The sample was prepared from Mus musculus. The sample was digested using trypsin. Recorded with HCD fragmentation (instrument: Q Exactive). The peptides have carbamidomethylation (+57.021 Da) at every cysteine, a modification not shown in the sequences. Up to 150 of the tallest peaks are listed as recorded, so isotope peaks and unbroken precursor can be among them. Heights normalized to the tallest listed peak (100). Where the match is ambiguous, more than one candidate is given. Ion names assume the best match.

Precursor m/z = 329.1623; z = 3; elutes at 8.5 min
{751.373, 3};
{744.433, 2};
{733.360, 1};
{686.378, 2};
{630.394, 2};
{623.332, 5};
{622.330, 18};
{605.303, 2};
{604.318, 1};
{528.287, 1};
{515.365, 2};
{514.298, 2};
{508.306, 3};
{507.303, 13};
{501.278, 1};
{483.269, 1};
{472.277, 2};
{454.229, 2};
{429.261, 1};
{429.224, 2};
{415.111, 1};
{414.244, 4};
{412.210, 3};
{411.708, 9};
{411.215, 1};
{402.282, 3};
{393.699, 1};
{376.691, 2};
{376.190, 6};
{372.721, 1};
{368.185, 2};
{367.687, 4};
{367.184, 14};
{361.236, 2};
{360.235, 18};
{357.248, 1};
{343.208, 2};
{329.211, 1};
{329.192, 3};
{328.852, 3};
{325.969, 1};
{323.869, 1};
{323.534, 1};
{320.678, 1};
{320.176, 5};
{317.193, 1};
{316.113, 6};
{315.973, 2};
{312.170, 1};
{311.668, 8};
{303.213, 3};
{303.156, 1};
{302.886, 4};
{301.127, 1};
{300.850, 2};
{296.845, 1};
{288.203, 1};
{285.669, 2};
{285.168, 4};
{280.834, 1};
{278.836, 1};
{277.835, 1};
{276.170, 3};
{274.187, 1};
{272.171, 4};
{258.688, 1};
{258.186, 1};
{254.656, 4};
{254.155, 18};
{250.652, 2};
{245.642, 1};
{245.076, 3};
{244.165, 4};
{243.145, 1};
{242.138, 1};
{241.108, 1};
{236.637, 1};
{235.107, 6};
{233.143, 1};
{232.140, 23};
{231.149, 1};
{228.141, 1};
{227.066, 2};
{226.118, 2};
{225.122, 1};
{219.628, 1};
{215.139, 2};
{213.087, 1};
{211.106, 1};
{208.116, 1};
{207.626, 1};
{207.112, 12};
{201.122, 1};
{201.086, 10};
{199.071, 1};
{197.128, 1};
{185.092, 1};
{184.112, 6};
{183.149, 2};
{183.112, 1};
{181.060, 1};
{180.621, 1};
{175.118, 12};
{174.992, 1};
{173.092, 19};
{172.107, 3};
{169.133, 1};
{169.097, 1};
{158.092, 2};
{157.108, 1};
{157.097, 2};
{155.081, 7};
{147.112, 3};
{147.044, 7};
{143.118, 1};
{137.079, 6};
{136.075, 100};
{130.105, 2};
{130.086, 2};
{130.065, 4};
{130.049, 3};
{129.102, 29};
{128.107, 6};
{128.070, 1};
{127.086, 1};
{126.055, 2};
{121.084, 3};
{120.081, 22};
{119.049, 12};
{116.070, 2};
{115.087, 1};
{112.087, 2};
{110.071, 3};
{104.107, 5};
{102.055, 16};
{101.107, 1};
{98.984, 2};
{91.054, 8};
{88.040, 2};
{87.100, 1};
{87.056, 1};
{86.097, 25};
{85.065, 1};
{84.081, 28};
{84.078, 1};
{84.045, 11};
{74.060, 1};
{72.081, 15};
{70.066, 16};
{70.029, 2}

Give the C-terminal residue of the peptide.
R (arginine).

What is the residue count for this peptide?
It has 8 residues.

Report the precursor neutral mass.
The m/z less the proton mass (1.00728), all multiplied by 3, is 984.465 Da.

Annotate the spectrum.
175.12 y1 +R, 232.14 y2 +G, 360.24 y3 +K, 180.62 y3^2+, 507.30 y4 +F, 254.16 y4^2+, 622.33 y5 +D, 311.67 y5^2+, 208.12 y5^3+, 751.37 y6 +E, 376.19 y6^2+, 411.71 y7^2+ +A, 235.11 b2 +YA, 157.11 y1-H2O, 158.09 y1-NH3, 343.21 y3-NH3, 172.11 y3-NH3^2+, 245.64 y4-NH3^2+, 604.32 y5-H2O, 605.30 y5-NH3, 303.16 y5-NH3^2+, 733.36 y6-H2O, 367.18 y6-H2O^2+, 207.11 a2, 173.09 int AE-CO, 201.09 int AE, 227.07 int ED-H2O, 245.08 int ED, 276.17 int FK, 316.11 int AED, 84.05 Imm-E-H2O, 84.08 Imm-K-NH3, 88.04 Imm-D, 101.11 Imm-K, 102.06 Imm-E, 112.09 Imm-R-NH3, 120.08 Imm-F, 136.08 Imm-Y, 121.08 Imm-F isotope, 137.08 Imm-Y isotope, 233.14 y2 isotope, 254.66 y4^2+ isotope, 312.17 y5^2+ isotope, 361.24 y3 isotope, 367.69 y6-H2O^2+ isotope, 376.69 y6^2+ isotope, 412.21 y7^2+ isotope, 508.31 y4 isotope, 623.33 y5 isotope

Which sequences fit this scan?
YAEDFKGR
Match probability: 0.99
Not ruled out: none found